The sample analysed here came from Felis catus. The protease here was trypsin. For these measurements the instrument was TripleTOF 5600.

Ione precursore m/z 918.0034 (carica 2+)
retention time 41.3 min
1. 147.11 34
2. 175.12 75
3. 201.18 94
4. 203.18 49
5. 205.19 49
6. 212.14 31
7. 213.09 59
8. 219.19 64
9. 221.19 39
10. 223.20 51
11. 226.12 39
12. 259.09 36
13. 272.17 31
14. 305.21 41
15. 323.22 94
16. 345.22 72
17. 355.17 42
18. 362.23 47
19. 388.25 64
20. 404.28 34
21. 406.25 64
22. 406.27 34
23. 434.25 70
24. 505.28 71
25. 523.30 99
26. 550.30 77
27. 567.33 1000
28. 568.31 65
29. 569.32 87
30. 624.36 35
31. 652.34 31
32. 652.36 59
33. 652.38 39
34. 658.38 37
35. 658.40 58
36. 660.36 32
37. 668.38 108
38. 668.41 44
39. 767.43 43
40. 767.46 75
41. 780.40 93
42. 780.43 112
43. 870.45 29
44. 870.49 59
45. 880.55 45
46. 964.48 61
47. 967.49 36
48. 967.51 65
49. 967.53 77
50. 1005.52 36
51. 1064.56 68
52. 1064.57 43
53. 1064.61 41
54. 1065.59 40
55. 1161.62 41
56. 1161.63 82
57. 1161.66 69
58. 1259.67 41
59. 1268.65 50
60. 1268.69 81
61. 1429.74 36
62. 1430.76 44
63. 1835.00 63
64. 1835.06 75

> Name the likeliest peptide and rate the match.
[iTRAQ8plex]-TYVVLSWDPPTPR (high)

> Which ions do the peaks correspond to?
y1	175.12
y2	272.17
intact tag	305.21
y5-NH3	550.30
y5	567.33
b2	569.32
b3	668.38
b4	767.46
b5	880.55
b8	1268.69
y12	1429.74
y12 M+1	1430.76
precursor	1835.00